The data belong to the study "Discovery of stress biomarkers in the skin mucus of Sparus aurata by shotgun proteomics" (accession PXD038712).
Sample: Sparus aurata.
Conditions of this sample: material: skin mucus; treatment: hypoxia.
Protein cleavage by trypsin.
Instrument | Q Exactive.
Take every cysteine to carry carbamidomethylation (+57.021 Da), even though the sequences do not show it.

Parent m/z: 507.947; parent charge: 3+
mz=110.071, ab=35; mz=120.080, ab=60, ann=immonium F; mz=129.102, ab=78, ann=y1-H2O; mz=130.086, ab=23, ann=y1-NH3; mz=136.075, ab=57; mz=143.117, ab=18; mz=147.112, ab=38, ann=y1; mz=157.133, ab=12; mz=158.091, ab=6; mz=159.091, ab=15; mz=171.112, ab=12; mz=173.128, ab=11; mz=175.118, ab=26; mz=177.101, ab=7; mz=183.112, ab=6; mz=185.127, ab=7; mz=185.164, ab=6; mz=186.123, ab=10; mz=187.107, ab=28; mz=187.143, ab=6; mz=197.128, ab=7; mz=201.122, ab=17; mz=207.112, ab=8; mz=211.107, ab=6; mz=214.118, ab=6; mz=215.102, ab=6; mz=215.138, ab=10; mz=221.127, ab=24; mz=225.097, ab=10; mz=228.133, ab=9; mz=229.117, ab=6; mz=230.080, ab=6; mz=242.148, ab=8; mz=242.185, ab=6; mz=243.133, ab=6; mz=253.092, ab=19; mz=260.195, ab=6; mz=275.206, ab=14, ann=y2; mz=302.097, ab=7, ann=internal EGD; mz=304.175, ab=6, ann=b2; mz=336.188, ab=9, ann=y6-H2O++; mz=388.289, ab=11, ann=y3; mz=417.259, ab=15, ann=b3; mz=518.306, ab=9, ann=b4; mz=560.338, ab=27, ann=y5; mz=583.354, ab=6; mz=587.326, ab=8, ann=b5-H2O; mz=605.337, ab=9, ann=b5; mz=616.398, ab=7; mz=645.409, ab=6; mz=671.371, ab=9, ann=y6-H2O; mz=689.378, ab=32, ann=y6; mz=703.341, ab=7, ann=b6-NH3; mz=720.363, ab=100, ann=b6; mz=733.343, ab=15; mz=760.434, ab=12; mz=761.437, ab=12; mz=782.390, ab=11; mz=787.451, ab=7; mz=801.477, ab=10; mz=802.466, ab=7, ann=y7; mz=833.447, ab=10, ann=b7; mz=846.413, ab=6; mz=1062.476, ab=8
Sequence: RFLTSDIEGDIKK - confident
PTMs: none
Molecular formula: C67H112N18O22
Monoisotopic mass: 1520.8199 Da
Share of listed intensity explained: 48%
Measured neutral mass: 1520.819 Da